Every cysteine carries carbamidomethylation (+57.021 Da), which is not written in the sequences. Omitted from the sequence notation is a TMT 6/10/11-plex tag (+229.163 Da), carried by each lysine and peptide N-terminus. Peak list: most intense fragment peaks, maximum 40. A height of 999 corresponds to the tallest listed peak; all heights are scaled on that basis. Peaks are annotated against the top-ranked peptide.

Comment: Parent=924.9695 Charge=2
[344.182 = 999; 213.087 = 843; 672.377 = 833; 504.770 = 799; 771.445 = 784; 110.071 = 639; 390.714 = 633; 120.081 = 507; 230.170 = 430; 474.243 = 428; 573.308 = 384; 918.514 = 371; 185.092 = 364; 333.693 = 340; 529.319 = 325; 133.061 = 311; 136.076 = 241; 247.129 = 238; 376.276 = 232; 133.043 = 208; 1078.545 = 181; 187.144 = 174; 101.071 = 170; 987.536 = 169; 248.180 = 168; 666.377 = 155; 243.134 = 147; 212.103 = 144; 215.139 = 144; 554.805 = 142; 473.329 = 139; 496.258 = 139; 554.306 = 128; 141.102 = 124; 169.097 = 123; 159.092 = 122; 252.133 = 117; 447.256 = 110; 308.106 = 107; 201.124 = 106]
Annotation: 247.129 (y2) | 344.182 (y3) | 474.243 (b2) | 573.308 (b3) | 672.377 (b4) | 771.445 (b5) | 918.514 (b6) | 1078.545 (b7) | 101.071 (Q immonium) | 120.081 (F immonium) | 133.043 (C(cam) immonium) | 230.170 (tag ion)
Candidates, best first:
1. EDVVVFCLEGQPDI	0.99
Calculated monoisotopic mass: 1847.9178 Da | Precursor error: +3.6 ppm | Matched intensity: 44% | Bonds covered: 8 of 13 | Protein: CD5 molecule like (CD5L, A6QNW7) | Species: Bos taurus | Order taken from the database: E1-D2, L8-Q11, D13-I14

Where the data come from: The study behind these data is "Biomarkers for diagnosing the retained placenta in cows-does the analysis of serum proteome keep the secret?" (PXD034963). The sample was sourced from Bos taurus. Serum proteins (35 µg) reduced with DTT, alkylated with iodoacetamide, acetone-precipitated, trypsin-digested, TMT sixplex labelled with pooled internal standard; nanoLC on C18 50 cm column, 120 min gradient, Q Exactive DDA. Sample conditions: material: serum; time: 12-24 h after calving; mixed groups: retained placenta and physiologic puerperium samples plus pooled internal standard. Protease: trypsin. The instrument in this experiment was Q Exactive.